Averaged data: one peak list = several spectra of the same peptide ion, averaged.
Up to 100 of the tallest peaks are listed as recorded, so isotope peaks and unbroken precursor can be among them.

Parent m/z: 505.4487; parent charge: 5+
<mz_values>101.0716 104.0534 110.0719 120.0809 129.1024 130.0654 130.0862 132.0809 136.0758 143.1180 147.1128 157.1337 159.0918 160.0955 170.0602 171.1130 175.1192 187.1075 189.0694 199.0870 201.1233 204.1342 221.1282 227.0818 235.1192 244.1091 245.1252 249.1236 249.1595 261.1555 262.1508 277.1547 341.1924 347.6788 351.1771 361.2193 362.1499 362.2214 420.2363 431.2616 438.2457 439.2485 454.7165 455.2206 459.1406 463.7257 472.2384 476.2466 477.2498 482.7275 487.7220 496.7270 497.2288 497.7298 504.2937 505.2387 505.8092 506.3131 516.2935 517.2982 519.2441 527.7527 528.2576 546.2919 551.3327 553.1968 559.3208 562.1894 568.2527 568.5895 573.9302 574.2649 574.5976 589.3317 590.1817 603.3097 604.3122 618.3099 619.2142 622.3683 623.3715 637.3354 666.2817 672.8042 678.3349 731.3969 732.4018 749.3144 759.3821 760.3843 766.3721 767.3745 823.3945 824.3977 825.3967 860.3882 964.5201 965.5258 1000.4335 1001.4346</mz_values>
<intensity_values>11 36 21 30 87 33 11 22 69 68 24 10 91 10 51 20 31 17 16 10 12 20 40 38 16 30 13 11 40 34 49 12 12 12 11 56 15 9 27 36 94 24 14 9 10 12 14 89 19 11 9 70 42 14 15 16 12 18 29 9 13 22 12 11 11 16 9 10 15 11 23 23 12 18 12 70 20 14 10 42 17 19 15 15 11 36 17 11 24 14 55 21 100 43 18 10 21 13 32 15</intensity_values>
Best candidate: KLEEHGMTQLGEN[+0.9840]HDITLDVSR
Estimated probability: 0.99
Molecular formula: C105H171N31O39S | Monoisotopic mass: 2522.2071 Da | Intensity explained: 18% | Source protein: NADPH-dependent aldehyde reductase YqhD (yqhD, Q46856)
Interpreted peaks:
101.07,immonium Q
104.05,immonium M
110.07,immonium H
175.12,y(1)
245.13,y(2)-NH3
262.15,y(2)
347.68,b(6) 2+
361.22,y(3)
362.22,y(3) isotope
454.72,b(8)-H2O 2+
455.22,b(8)-H2O 2+ isotope
463.73,b(8) 2+
476.25,y(4)
477.25,y(4) isotope
519.24,b(9)-NH3 2+
527.75,b(9) 2+
528.26,b(9) 2+ isotope
589.33,y(5)
637.34,b(5)

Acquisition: organism=Escherichia coli. MS/MS fragmentation: HCD.